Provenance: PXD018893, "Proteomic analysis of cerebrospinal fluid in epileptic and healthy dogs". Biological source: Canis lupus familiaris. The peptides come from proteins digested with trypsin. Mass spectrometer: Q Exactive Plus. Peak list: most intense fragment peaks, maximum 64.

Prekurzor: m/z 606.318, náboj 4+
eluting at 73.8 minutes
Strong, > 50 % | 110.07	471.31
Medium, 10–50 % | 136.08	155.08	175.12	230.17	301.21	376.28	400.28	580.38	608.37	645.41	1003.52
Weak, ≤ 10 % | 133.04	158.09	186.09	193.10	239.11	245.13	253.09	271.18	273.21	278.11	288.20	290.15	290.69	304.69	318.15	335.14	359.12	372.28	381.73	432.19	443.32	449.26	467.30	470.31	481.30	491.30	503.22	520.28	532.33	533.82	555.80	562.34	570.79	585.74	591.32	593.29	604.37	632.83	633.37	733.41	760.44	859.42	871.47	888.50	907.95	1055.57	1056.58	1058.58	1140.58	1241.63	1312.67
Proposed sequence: (+229.16)-AVAHPGYNAATHDQDIMLLR (99%)
Mods: a TMT 6/10/11-plex tag on the N-terminus | Elemental formula: C103[13C]4H169N30[15N]O31S | Intensity explained: 87% | Bond coverage: 17 of 19 | Measured neutral mass: 2421.243 Da
Labelled peaks: 110.07 immonium H | 471.31 b3 | 400.28 b2 | 608.37 b4 | 136.08 immonium Y | 175.12 y1 | 230.17 tag ion | 155.08 PG internal | 1003.52 y8 | 580.38 a4 | 645.41 y5 | 301.21 b1 | 888.50 y7 | 555.80 b9^2+ | 520.28 b8^2+ | 304.69 b4^2+ | 760.44 y6 | 532.33 y4 | 443.32 a3 | 1140.58 y9 | 570.79 y9^2+ | 381.73 b6^2+ | 859.42 y15^2+ | 372.28 a2 | 158.09 y1-17 | 253.09 HD internal | 432.19 PGYN internal | 591.32 b10^2+ | 1241.63 y10 | 632.83 b11-18^2+ | 318.15 PGY internal | 907.95 y16^2+ | 593.29 b15^3+ | 288.20 y2 | 871.47 y7-17 | 273.21 a1 | 335.14 GYN internal | 278.11 YN internal | 271.18 y2-17 | 186.09 NA internal | 239.11 TH internal | 359.12 DQD internal | 503.22 PGYNA internal | 245.13 IM internal | 1312.67 y11